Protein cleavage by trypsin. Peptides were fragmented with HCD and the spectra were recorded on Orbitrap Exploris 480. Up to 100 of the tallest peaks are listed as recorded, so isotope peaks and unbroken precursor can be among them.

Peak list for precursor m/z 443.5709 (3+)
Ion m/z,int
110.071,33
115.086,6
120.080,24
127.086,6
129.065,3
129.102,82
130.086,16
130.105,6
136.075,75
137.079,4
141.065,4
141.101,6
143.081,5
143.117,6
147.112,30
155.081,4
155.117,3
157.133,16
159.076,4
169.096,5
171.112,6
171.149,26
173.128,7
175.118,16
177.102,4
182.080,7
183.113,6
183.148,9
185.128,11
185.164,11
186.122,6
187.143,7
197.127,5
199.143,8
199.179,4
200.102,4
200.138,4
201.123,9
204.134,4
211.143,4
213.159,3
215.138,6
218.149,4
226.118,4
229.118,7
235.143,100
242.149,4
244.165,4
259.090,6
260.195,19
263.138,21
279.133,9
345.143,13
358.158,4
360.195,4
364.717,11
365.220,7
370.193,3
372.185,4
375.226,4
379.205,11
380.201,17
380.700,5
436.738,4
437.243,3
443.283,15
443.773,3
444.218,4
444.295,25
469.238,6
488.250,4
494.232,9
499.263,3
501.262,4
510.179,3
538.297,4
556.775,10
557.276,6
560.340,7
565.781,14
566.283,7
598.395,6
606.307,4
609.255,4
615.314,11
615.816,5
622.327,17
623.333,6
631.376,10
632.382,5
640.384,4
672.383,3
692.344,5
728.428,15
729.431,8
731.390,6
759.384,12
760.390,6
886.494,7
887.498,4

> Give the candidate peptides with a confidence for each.
VVEEIHKDFGR 0.99

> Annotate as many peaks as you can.
110.07 is immonium H, 120.08 is immonium F, 171.15 is a2, 175.12 is y1, 199.14 is b2, 358.16 is int(VEE), 379.21 is y3, 380.20 is y6²⁺, 380.70 is y6²⁺+i, 436.74 is y7²⁺, 437.24 is y7²⁺+i, 494.23 is y4, 501.26 is y8²⁺, 556.78 is y9-H2O²⁺, 557.28 is y9-H2O²⁺+i, 565.78 is y9²⁺, 566.28 is y9²⁺+i, 606.31 is y10-H2O²⁺, 615.31 is y10²⁺, 615.82 is y10²⁺+i, 622.33 is y5, 623.33 is y5+i, 759.38 is y6, 760.39 is y6+i

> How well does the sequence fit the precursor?
We calculate m/z 443.5701, so the error is +1.8 ppm.

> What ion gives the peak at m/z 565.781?
That peak, m/z 565.781, is y9²⁺: the last 9 residues (EEIHKDFGR), charge 2+.